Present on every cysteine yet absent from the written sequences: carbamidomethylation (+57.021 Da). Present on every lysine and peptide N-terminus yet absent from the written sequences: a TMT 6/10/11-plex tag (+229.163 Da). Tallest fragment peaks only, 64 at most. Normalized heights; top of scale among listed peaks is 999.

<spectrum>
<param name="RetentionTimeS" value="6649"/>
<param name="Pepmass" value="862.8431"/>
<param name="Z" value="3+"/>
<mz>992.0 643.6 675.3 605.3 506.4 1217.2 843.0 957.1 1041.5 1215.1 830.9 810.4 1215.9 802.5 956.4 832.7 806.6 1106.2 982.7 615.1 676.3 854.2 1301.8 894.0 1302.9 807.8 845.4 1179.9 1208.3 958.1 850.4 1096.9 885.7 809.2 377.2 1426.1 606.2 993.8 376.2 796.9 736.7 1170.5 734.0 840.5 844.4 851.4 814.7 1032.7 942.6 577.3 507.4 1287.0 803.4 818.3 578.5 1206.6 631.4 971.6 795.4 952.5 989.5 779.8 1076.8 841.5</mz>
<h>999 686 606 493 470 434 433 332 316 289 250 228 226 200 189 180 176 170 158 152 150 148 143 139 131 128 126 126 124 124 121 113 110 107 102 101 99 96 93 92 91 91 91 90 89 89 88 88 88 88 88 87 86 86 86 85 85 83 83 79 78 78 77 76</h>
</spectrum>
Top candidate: FEVPVGLGSGEGPVKPTTK
Confidence: almost certain, 99%
Mods: only the fixed ones
Molecular formula: C110[13C]12H199N24[15N]3O33
Error: +1.4 ppm
Intensity explained: 47%
Backbone bonds with an ion: 12 of 18
Protein match: ubiquitinyl hydrolase 1 (PAPYR_9203, A0ABQ8UD28)
Observed mass: 2585.507 Da
Assignments:
- 376.2: y1
- 377.2: b1
- 506.4: b2
- 507.4: b2+i
- 577.3: a3 or y13^3
- 605.3: b3
- 606.2: b3+i
- 615.1: y7^2
- 643.6: y8^2
- 675.3: y4
- 676.3: y4+i
- 736.7: y10^2
- 779.8: y11^2
- 840.5: b6-18
- 894.0: y14^2
- 956.4: b15^2
- 971.6: b7
- 992.0: y16^2
- 1032.7: y5
- 1041.5: y17^2
- 1301.8: b11
- 1302.9: b11+i

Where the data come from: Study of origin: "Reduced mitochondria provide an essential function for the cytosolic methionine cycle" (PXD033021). Species sampled: Paratrimastix pyriformis. Sample details: material: cells; tmt channels: differential centrifugation subcellular fractions (LOPIT). Enzymatic digestion was performed using trypsin. Instrument used: Orbitrap Fusion. Fragmentation used: CID. The fragment scans are low resolution (about ±0.5 m/z).